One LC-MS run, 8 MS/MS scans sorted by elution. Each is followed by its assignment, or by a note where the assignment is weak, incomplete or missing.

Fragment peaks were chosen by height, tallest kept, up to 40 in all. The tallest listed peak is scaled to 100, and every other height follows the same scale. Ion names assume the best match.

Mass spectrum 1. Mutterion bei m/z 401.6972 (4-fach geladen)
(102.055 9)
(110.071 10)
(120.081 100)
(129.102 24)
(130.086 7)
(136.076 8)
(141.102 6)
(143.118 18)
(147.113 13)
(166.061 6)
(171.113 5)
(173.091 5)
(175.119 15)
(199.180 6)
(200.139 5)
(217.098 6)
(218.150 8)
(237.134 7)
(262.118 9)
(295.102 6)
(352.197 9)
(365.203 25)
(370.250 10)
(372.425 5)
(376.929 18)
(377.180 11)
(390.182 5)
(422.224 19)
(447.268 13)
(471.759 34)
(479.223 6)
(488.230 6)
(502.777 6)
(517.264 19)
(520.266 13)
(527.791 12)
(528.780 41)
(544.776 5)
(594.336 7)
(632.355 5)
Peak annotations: 175.119 [y1], 447.268 [y4], 594.336 [y5], 376.929 [y14(4+)], 237.134 [b2], 422.224 [y8-18(2+)], 110.071 [immonium H], 120.081 [immonium F], 377.180 [y14(4+) isotope]
Candidate sequences: {"VHSSC[+57.0215]ATGD[-18.0106]IFGSKR": "unlikely", "VHSSC[+57.0215]AT[-18.0106]GDIFGSKR": "unlikely", "VHS[-18.0106]SC[+57.0215]ATGDIFGSKR": "unlikely", "VHSS[-18.0106]C[+57.0215]ATGDIFGSKR": "unlikely"}

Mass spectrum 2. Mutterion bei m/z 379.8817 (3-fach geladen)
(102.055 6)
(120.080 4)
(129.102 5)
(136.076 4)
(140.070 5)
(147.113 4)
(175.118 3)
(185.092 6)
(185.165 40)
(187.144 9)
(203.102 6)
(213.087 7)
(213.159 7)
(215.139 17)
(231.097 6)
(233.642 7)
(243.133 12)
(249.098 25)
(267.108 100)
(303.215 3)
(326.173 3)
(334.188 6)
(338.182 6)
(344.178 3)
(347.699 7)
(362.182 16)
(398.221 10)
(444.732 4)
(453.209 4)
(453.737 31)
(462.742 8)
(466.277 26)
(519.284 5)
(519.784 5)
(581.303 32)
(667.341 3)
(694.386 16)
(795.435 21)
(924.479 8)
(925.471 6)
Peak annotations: 147.113 [y1], 303.215 [y2], 466.277 [y3], 233.642 [y3(2+)], 581.303 [y4], 694.386 [y5], 347.699 [y5(2+)], 795.435 [y6], 398.221 [y6(2+)], 924.479 [y7], 462.742 [y7(2+)], 519.284 [y8(2+)], 213.159 [b2], 129.102 [y1-18], 453.737 [y7-18(2+)], 185.165 [a2], 187.144 [TI-28 internal], 203.102 [ET-28 internal], 213.087 [ET-18 internal], 215.139 [TI internal], 231.097 [ET internal], 243.133 [IE internal], 102.055 [immonium E], 136.076 [immonium Y], 519.784 [y8(2+) isotope]
Candidate sequences: {"VIETIDYRK with an M+1 precursor": "confident"}
Intensity explained: 61%

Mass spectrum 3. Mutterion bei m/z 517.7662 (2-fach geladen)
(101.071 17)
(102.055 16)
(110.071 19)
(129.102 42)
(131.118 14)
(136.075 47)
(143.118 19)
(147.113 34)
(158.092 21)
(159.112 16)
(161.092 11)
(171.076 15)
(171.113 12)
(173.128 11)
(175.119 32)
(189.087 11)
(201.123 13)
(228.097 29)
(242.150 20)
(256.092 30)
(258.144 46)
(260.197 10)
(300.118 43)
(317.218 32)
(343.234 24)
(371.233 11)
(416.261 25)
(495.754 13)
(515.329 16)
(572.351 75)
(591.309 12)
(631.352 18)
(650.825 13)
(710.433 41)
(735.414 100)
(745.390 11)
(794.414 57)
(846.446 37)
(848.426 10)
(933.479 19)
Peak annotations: 175.119 [y1], 416.261 [y3], 515.329 [y4], 572.351 [y5], 735.414 [y6], 846.446 [y7], 933.479 [y8], 189.087 [b2], 300.118 [b3], 158.092 [y1-17], 171.076 [b2-18], 161.092 [a2], 242.150 [QL internal], 101.071 [immonium Q], 136.075 [immonium Y]
Candidate sequences: {"TSE[-18.0106]YGVQLR": "probable"}
Intensity explained: 47%

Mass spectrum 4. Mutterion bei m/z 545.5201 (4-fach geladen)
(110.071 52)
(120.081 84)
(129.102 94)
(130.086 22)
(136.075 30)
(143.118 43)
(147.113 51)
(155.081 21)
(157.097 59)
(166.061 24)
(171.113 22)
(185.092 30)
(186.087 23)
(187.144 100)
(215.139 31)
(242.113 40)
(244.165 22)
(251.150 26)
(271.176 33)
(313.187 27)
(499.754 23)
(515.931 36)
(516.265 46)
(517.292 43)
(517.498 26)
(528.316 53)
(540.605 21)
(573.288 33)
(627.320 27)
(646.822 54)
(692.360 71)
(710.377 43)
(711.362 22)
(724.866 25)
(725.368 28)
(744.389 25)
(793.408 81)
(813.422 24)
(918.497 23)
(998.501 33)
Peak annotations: 147.113 [y1], 528.316 [y5], 744.389 [y7], 516.265 [y9(2+)], 711.362 [y12(2+)], 540.605 [y14(3+)], 251.150 [b2], 129.102 [y1-18], 130.086 [y1-17], 110.071 [immonium H], 120.081 [immonium F]
Candidate sequences: {"IHN[+0.9840]GHPTFDKTWTDPVNAK": "likely"}

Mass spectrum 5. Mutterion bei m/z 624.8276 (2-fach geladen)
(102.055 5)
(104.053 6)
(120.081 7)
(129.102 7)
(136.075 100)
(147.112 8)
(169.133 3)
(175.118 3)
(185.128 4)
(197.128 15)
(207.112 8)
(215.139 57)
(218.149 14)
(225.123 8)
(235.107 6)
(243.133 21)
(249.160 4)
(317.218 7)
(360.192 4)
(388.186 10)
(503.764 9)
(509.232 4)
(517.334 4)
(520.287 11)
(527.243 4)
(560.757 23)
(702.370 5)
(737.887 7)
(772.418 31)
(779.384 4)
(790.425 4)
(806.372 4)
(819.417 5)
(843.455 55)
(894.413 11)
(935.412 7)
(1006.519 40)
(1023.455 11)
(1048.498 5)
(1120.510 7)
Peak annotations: 147.112 [y1], 218.149 [y2], 317.218 [y3], 517.334 [y5], 772.418 [y8], 843.455 [y9], 1006.519 [y10], 503.764 [y10(2+)], 243.133 [b2], 129.102 [y1-18], 225.123 [b2-18], 388.186 [b3-18], 102.055 [a1], 215.139 [a2], 207.112 [YA-28 internal], 235.107 [YA internal], 136.075 [immonium Y]
Candidate sequences: {"ELYAN[-17.0265]GTSLVAK": "likely"}

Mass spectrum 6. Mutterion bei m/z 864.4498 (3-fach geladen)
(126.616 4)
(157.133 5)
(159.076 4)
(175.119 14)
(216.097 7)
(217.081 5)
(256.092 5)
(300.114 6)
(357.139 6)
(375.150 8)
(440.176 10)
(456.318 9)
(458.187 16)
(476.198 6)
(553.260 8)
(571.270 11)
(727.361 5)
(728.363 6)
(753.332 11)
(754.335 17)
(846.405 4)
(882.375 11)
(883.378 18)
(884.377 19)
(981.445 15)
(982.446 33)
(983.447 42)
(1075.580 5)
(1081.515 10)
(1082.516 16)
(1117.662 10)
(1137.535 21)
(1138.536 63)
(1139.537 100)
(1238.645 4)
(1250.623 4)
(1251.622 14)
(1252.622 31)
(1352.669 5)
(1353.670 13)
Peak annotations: 175.119 [y1], 1251.622 [y23-17(2+)], 157.133 [a2]
Candidate sequences: {"ALDALEGFKGDNIDETTGVDIIKR with an M+1 precursor": "unlikely"}

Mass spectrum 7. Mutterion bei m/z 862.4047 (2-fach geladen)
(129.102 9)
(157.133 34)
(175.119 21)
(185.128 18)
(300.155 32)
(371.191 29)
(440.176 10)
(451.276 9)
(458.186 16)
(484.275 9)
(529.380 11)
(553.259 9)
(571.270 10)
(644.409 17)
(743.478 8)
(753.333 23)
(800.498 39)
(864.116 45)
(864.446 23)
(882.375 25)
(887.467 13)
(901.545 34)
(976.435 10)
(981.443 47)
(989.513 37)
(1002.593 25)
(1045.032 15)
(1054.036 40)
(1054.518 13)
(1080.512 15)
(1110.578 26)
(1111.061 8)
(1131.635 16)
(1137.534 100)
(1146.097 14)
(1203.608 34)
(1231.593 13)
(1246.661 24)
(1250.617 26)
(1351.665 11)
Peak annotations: 175.119 [y1], 458.186 [b5], 571.270 [b6], 440.176 [b5-18], 553.259 [b6-18]
Candidate sequences: {"GT[-18.0106]DTTIGVVEGM[+15.9949]QFDR": "unlikely", "GTD[-18.0106]TTIGVVEGM[+15.9949]QFDR": "unlikely", "GTDTT[-18.0106]IGVVEGM[+15.9949]QFDR": "unlikely", "GTDT[-18.0106]TIGVVEGM[+15.9949]QFDR": "unlikely"}

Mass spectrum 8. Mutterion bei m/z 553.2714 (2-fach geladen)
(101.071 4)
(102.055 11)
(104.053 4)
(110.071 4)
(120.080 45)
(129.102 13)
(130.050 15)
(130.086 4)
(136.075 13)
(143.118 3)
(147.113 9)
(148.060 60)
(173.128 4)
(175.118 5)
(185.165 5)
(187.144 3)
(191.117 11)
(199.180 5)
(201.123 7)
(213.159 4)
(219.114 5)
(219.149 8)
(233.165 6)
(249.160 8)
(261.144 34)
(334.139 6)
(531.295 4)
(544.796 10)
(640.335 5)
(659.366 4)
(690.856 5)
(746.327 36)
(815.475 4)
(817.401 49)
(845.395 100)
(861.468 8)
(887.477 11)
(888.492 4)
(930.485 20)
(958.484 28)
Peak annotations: 148.060 [y1], 261.144 [y2], 659.366 [y6], 746.327 [b6], 845.395 [b7], 958.484 [b8], 130.050 [y1-18], 817.401 [a7], 930.485 [a8], 185.165 [VI-28 internal], 213.159 [VI internal], 102.055 [immonium E], 120.080 [immonium F]
Candidate sequences: {"C[+39.9949]FRELGVIE": "likely"}

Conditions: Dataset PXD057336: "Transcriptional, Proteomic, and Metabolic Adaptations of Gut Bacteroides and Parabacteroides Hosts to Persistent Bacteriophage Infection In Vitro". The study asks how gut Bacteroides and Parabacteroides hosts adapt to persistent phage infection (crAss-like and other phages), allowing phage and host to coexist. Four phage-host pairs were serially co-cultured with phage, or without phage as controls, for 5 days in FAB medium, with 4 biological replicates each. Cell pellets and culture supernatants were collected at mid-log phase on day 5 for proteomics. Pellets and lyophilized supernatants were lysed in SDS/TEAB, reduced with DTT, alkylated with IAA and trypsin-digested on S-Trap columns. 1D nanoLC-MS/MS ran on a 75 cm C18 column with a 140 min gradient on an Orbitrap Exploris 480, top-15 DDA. Proteolysis: trypsin. Spectra were recorded on Orbitrap Exploris 480 using HCD fragmentation.